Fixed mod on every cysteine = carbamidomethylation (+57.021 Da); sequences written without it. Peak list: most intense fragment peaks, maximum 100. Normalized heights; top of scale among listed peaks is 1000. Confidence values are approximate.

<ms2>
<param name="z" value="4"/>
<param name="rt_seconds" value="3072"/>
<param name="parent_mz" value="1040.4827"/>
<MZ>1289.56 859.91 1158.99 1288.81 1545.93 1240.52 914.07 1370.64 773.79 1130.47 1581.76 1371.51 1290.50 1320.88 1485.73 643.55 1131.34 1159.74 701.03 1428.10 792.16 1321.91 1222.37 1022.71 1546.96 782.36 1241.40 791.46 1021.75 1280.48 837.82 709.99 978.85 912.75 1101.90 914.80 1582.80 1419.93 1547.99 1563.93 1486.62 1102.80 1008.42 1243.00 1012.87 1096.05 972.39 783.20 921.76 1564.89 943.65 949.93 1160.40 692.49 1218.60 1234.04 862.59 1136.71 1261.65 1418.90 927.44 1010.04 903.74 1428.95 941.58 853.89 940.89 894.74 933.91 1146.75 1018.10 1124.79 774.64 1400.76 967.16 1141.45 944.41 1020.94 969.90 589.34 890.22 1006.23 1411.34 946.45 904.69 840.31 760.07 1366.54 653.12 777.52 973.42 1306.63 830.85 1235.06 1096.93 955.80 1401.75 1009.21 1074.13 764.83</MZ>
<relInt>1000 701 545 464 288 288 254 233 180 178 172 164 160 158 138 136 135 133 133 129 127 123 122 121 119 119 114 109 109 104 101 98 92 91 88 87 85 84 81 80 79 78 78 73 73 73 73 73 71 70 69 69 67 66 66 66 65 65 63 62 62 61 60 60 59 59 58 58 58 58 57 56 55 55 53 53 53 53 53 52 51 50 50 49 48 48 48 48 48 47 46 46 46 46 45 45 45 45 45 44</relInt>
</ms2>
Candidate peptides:
- EYSDN[Deamidated]KHNTVDDYPYGGGAGMVLKPQ[Deamidated]PVFDAVEDLTSK	35%
- EYSDNKHN[Deamidated]TVDDYPYGGGAGMVLKPQ[Deamidated]PVFDAVEDLTSK	30%
- EYSDNKHNTVDDYPYGGGAGMVLKPQ[Deamidated]PVFDAVEDLTSK isolated at M+1	25%
Species: Bacillus subtilis
Measured neutral mass: 4157.902 Da
Ions assigned (top candidate): 791.46 [y(7)]; 792.16 [b(13) 2+]; 859.91 [y(25) 3+]; 862.59 [y(8)]; 972.39 [b(8)-NH3]; 973.42 [b(8)-NH3 isotope]; 978.85 [b(17) 2+]; 1101.90 [y(21) 2+]; 1130.47 [y(22) 2+]; 1158.99 [y(23) 2+]; 1222.37 [y(34) 3+]; 1240.52 [y(24) 2+]; 1243.00 [b(23) 2+]; 1289.56 [y(25) 2+]; 1320.88 [y(12)]; 1321.91 [y(12) isotope]; 1370.64 [y(26) 2+]; 1428.10 [y(27) 2+]; 1485.73 [y(28) 2+]

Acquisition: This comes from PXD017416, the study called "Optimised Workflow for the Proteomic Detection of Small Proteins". This sample is of Bacillus subtilis subsp. subtilis str. 168 origin. Conditions of this sample: strain: 168 trp+; material: cells (intracellular proteins); extract: Arg-C digest; method: LTQ Orbitrap Elite, CID. The peptide ions were fragmented by CID. Fragment tolerance: 0.5 m/z.